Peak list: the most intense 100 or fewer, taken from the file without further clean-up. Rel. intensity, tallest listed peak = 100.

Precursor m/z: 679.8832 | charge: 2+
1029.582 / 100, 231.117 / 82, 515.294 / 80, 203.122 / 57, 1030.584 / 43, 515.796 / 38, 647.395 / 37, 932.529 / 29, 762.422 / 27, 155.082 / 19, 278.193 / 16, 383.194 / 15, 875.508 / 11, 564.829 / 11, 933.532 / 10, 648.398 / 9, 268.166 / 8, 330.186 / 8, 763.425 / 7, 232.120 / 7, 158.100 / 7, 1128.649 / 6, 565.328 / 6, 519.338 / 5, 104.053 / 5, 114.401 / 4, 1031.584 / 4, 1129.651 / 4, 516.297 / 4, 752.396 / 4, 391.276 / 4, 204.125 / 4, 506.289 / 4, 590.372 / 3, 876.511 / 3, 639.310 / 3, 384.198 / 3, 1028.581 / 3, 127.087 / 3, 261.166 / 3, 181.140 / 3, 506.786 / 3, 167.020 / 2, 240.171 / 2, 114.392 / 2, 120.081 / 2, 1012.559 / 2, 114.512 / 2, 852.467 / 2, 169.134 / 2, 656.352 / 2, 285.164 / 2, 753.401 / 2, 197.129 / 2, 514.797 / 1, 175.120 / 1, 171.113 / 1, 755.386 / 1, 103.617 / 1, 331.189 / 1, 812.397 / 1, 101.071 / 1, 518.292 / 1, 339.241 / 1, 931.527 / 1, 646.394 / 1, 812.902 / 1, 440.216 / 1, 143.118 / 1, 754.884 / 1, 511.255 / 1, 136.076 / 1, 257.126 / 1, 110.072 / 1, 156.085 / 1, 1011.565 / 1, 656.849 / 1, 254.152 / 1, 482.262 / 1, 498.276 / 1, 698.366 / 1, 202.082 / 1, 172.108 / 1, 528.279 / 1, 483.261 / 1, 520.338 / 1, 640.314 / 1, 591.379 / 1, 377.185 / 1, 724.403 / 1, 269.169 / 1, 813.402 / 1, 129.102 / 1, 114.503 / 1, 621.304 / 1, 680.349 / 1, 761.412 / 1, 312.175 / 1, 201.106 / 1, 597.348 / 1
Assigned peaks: y1 +R(+6) (181.140), y2 +P (278.193), y3 +I (391.276), y4 +Q (519.338), y5 +A (590.372), y6 +G (647.395), y7 +D (762.422), y8 +L (875.508), y9 +G (932.529), y10 +P (1029.582), y10++ (515.294), y11 +V (1128.649), y11++ (564.829), b2 +MV (231.117), b3 +V (330.186), b6 +PGL (597.348), y2-NH3 (261.166), y10-H2O (1011.565), y10-NH3 (1012.559), y10-H2O++ (506.289), b3-H2O (312.175), a2 (203.122), int(PG-CO) (127.087), int(GL-CO) (143.118), int(PG) (155.082), int(VP-CO) (169.134), int(GL) (171.113), int(VP) (197.129), int(VPG) (254.152), int(GAQ) (257.126), int(PGL) (268.166), int(PGLD) (383.194), int(PGLDG) (440.216), int(PGLDGA) (511.255), immonium Q (101.071), immonium M (104.053), int(PG) isotope (156.085), a2 isotope (204.125), b2 isotope (232.120), int(PGL) isotope (269.169), b3 isotope (331.189), int(PGLD) isotope (384.198), y10-H2O++ isotope (506.786), y10++ isotope (515.796), y10++ 2nd isotope (516.297), y4 isotope (520.338), y11++ isotope (565.328), y5 isotope (591.379), y6 isotope (648.398), y7 isotope (763.425), y8 isotope (876.511), y9 isotope (933.532), y10 isotope (1030.584), y10 2nd isotope (1031.584), y11 isotope (1129.651)
Hits:
- MVVPGLDGAQIPR(+6) 99%
PTMs: a heavy SILAC label on R13
Chemical formula: C53[13C]6H101N17O17S
Theoretical neutral mass: 1357.7483 Da
Error: +2.6 ppm
Matched intensity: 91%
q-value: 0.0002
Protein: Fatty acid synthase (FASN, P49327)
Protein's organism: Homo sapiens
Precursor neutral mass: 1357.752 Da

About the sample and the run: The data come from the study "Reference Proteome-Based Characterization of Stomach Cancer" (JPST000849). The material is from Homo sapiens. Experimental condition: strain: SNU-16; material: cells; health: stomach cancer; fraction: fraction 6. Digestion: trypsin. The instrument in this experiment was Q Exactive; ions were fragmented by HCD.